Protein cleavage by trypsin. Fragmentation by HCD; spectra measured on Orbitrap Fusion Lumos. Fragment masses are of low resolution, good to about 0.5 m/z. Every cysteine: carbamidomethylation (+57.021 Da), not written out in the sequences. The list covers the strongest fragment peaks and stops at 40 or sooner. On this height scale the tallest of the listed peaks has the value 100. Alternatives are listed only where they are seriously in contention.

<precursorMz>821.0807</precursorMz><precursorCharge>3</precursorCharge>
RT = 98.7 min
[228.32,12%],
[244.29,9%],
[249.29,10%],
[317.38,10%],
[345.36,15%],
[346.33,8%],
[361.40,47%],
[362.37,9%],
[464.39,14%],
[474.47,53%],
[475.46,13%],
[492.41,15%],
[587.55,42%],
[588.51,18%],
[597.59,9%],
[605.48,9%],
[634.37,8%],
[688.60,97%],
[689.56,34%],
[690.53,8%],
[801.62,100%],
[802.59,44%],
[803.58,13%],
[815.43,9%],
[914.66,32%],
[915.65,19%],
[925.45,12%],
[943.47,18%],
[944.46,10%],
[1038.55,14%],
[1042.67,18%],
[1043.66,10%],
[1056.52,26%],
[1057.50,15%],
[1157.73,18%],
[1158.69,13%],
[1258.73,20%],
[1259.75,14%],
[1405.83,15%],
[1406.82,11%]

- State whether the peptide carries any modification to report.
  Yes. Present: oxidation on M5.

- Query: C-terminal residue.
  Residue: glutamate (E).

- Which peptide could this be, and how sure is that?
  - SSAAM[Oxidation]STYAGIFTDQLLTLLRGE (confidence 0.99)

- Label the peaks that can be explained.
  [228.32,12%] [b3-H2O],
[244.29,9%] [unassigned],
[249.29,10%] [unassigned],
[317.38,10%] [b4],
[345.36,15%] [unassigned],
[346.33,8%] [unassigned],
[361.40,47%] [y3],
[362.37,9%] [y3 M+1],
[464.39,14%] [b5],
[474.47,53%] [y4],
[475.46,13%] [y4 M+1],
[492.41,15%] [unassigned],
[587.55,42%] [y5],
[588.51,18%] [y5 M+1],
[597.59,9%] [unassigned],
[605.48,9%] [unassigned],
[634.37,8%] [b7-H2O],
[688.60,97%] [y6],
[689.56,34%] [y6 M+1],
[690.53,8%] [unassigned],
[801.62,100%] [y7],
[802.59,44%] [y7 M+1],
[803.58,13%] [unassigned],
[815.43,9%] [unassigned],
[914.66,32%] [y8],
[915.65,19%] [y8 M+1],
[925.45,12%] [b10-H2O],
[943.47,18%] [b10],
[944.46,10%] [b10 M+1],
[1038.55,14%] [b11-H2O],
[1042.67,18%] [y9],
[1043.66,10%] [y9 M+1],
[1056.52,26%] [b11],
[1057.50,15%] [b11 M+1],
[1157.73,18%] [y10 or b22 2+],
[1158.69,13%] [unassigned],
[1258.73,20%] [y11],
[1259.75,14%] [y11 M+1],
[1405.83,15%] [y12],
[1406.82,11%] [y12 M+1]